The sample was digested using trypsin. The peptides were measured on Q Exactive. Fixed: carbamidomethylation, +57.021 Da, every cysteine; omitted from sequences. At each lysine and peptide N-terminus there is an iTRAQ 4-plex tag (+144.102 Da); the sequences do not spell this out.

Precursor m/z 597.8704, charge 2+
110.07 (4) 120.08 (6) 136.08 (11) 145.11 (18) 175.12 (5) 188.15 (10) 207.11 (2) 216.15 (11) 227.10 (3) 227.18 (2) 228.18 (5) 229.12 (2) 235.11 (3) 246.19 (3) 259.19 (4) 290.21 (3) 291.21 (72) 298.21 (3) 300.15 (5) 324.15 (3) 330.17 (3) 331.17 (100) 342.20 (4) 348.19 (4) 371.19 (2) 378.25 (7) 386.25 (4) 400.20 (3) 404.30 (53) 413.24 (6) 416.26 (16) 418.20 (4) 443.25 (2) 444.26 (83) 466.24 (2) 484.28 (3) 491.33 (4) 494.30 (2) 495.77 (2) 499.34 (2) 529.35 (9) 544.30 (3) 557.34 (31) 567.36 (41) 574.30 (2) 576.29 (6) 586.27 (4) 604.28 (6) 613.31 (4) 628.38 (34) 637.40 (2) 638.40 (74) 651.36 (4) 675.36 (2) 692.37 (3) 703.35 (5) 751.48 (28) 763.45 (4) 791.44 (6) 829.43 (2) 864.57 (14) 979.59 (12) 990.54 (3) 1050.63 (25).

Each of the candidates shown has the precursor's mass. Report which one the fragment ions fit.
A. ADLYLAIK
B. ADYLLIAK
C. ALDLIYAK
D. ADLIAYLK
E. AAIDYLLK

Option D: ADLIAYLK.

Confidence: 99%
What each peak is: 136.08 is Y immonium, 145.11 is intact tag, 188.15 is a1, 207.11 is internal AY-CO, 216.15 is b1, 227.18 is internal LI, 229.12 is internal DL, 235.11 is internal AY, 291.21 is y1, 298.21 is internal LIA, 331.17 is b2, 342.20 is internal DLI, 348.19 is internal IAY, 404.30 is y2, 413.24 is internal DLIA, 416.26 is a3, 444.26 is b3, 529.35 is a4, 557.34 is b4, 567.36 is y3, 628.38 is b5, 638.40 is y4, 751.48 is y5, 763.45 is a6, 791.44 is b6, 864.57 is y6, 979.59 is y7